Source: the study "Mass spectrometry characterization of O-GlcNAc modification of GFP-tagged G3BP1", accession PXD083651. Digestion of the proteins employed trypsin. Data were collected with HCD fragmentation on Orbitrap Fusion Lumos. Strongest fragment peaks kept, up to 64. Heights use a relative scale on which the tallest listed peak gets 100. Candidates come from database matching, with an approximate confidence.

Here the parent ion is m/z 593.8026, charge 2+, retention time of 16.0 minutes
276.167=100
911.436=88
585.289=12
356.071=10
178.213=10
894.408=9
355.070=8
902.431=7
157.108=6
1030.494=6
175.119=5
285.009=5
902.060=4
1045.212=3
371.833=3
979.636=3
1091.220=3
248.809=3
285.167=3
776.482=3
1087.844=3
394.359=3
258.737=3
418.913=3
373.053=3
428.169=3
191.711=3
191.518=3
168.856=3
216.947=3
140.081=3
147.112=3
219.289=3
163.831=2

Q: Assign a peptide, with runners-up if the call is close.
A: {"RQPEVWDTR": "98%"}

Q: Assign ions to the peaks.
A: 175.119 y1, 276.167 y2, 902.431 y7, 1030.494 y8, 285.167 b2, 911.436 b7, 157.108 y1-H2O, 894.408 b7-NH3, 585.289 precursor-NH3++